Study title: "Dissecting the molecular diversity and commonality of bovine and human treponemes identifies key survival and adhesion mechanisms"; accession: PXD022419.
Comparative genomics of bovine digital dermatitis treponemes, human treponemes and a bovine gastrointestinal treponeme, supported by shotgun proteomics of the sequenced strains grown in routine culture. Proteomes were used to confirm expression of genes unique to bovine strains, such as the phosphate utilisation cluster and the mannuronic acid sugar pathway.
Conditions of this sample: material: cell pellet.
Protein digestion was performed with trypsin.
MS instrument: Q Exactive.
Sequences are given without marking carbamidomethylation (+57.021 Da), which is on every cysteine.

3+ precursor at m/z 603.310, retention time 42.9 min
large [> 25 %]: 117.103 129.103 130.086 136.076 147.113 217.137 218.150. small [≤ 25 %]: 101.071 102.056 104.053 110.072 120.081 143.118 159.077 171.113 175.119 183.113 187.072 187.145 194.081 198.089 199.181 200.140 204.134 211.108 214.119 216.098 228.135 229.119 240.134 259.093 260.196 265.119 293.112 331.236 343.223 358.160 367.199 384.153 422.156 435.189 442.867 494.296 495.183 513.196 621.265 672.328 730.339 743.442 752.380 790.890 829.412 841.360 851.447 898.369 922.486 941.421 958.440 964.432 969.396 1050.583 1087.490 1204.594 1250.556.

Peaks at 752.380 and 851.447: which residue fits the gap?
Gap of 99.067 observed, consistent with residue mass 99.068 for valine (V).

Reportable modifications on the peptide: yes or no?
The answer is no.

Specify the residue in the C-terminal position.
K = lysine.

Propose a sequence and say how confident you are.
VQGENTEKAVEEYIAK, probability 0.99

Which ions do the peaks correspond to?
immonium Q (101.071), immonium E (102.056), y1-H2O (129.103), y1-NH3 (130.086), immonium Y (136.076), internal-AV-CO (143.118), y1 (147.113), internal-GE-CO (159.077), internal-AV (171.113), internal-GE (187.072), internal-NT-H2O (198.089), a2 (200.140), b2-NH3 (211.108), internal-NT (216.098), y2 (218.150), b2 (228.135), internal-VE (229.119), internal-EE (259.093), internal-EY-CO (265.119), internal-EY (293.112), y3 (331.236), internal-VEE (358.160), internal-EEY (422.156), y4 (494.296), b13-H2O²⁺ (730.339), y6 (752.380), y14²⁺ (790.890), y7 (851.447), y8 (922.486), y9 (1050.583)

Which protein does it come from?
Uncharacterized protein (TPHV1_510029, A0A0B7GZA2, Treponema phagedenis), residues 130 to 145.

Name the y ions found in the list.
y1, y2, y3, y4, y6, y7, y8, y9 and y14.